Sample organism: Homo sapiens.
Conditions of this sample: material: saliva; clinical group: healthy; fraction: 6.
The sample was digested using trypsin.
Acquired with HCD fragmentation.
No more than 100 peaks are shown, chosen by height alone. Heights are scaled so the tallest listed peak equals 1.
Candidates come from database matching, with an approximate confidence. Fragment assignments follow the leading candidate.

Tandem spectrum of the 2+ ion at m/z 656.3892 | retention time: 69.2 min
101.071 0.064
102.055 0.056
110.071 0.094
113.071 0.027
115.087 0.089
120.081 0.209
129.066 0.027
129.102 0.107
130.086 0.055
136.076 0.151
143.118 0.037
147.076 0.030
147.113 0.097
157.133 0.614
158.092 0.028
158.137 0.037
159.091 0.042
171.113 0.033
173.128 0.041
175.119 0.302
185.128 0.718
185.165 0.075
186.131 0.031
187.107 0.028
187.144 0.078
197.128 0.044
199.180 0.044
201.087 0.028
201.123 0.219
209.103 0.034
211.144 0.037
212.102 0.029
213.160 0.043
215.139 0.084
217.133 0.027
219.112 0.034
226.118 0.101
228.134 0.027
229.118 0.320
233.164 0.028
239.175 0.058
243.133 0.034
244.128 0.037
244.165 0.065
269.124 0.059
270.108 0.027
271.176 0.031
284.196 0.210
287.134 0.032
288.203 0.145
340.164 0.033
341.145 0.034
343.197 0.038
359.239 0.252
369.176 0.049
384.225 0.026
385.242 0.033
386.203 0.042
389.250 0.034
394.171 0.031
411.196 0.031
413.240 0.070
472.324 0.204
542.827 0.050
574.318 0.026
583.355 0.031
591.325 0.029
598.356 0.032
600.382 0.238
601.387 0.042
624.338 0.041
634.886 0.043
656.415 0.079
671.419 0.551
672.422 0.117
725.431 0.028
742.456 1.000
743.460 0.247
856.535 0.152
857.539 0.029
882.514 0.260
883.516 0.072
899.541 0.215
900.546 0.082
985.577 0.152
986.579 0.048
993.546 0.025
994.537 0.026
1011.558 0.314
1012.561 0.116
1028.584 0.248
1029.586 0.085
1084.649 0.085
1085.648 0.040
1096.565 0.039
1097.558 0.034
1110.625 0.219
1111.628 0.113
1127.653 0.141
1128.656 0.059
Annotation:
imm Q: 101.071
imm E: 102.055
a2: 157.133
y1-NH3: 158.092
a2 13C: 158.137
y1: 175.119
b2: 185.128
internal-IV-CO: 185.165
b2 13C: 186.131
internal-VE-CO: 201.123
internal-IV: 213.160
internal-VE: 229.118
internal-ER[+0.9840]-H2O: 269.124
y2-NH3: 271.176
b3: 284.196
internal-ER[+0.9840]: 287.134
y2: 288.203
y3: 359.239
internal-AAQL: 384.225
a4: 385.242
internal-VER[+0.9840]: 386.203
b4: 413.240
y4: 472.324
y5-NH3: 583.355
y5: 600.382
y5 13C: 601.387
b6-NH3: 624.338
y6: 671.419
y6 13C: 672.422
y7-NH3: 725.431
y7: 742.456
y7 13C: 743.460
y8-NH3: 882.514
y8-NH3 13C: 883.516
y8: 899.541
y8 13C: 900.546
y9-NH3: 1011.558
y9-NH3 13C: 1012.561
y9: 1028.584
y9 13C: 1029.586
y10-NH3: 1110.625
y10-NH3 13C: 1111.628
y10: 1127.653
y10 13C: 1128.656
Likeliest peptide: AIVER[+0.9840]AAQLAIR
Confidence in the match: confident
Not ruled out: -
Molecular formula: C57H102N18O17
Calculated mass: 1310.7670 Da
Mass error: -2.4 ppm
Explained intensity: 72%
Cleavages seen: 10 of 11
Observed mass: 1310.764 Da
Order not fixed by the main ion series: A1-I2